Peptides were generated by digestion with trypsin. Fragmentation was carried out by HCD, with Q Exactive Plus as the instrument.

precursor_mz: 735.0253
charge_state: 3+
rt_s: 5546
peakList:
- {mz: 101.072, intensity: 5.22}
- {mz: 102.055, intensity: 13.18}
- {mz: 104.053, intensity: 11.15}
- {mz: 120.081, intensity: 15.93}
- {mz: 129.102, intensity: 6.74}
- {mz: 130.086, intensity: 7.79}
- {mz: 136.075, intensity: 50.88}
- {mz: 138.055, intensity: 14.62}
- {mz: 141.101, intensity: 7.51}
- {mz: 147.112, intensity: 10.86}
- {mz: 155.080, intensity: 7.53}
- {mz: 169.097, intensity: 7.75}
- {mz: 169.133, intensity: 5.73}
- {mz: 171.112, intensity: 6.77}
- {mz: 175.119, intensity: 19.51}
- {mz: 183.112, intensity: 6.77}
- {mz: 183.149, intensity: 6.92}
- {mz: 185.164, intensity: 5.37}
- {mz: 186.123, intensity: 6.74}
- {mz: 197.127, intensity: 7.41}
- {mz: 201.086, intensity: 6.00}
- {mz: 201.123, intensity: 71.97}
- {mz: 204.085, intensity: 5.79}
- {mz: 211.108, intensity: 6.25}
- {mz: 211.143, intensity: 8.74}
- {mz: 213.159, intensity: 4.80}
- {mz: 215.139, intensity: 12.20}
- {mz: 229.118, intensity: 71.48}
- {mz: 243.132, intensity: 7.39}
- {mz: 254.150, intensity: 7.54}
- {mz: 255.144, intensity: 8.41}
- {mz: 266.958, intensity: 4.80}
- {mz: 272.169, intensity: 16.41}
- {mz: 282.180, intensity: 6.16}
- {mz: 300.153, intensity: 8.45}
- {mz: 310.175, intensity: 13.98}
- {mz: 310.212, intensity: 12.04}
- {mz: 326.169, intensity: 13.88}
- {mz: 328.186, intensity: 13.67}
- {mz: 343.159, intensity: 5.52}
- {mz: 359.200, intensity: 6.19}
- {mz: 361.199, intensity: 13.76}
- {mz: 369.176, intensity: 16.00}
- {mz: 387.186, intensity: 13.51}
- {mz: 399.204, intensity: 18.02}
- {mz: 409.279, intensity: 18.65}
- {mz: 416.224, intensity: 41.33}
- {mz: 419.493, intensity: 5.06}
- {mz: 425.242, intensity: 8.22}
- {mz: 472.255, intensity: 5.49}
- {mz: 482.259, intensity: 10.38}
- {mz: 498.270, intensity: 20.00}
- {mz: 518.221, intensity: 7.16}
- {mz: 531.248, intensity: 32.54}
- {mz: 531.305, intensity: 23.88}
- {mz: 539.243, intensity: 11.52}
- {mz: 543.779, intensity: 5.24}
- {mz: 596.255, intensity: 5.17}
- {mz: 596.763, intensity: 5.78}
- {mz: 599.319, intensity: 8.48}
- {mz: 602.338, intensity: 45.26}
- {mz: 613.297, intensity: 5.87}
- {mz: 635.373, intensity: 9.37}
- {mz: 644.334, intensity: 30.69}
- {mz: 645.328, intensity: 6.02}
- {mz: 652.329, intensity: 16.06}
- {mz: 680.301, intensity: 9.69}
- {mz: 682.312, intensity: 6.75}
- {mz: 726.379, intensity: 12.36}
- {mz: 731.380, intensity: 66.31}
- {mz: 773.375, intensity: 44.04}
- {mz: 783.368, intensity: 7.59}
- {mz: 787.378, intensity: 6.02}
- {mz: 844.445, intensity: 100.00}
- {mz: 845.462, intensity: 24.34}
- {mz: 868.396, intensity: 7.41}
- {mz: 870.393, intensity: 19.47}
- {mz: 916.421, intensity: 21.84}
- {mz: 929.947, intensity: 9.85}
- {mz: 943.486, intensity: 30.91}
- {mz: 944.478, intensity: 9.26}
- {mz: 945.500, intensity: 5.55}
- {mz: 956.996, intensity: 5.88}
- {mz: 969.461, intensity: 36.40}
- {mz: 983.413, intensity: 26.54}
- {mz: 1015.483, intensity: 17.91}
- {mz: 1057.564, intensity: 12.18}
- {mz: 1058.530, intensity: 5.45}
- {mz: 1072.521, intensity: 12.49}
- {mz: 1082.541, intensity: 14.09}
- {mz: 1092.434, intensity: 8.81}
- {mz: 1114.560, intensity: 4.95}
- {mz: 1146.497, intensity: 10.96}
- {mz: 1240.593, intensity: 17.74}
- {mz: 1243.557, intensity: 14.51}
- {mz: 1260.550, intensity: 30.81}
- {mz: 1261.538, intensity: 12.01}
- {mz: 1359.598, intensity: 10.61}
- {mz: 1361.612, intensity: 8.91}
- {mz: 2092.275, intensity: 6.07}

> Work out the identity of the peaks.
{"y(1)": 175.119, "y(2)": 361.199, "y(4)": 531.305, "y(5)": 602.338, "y(6)": 731.380, "y(9)": 1057.564, "y(17)++": 969.461, "b(2)": 169.097, "b(6)": 539.243, "b(7)": 652.329, "b(9)": 868.396, "b(10)": 983.413, "b(11)": 1146.497, "b(12)": 1260.550, "b(13)": 1359.598, "a(2)": 141.101, "int(GSEL)": 387.186, "imm. E": 102.055, "imm. Y": 136.075}

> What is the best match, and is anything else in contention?
PAPGSELTDDYNVLEAGLWR (prob. 99%)
Another precursor seems to contribute: EVVPGMIVTGM[Oxidation]EVAEIDGSPR, charge 3, m/z 734.70; its peaks: b(2) 229.118, y(2) 272.169, b(3) 328.186, y(3) 359.200, y(4) 416.224, b(5) 482.259, y(5) 531.248, b(6) 613.297, y(6) 644.334, b(7) 726.379, y(7) 773.375, y(9) 943.486, y(10) 1072.521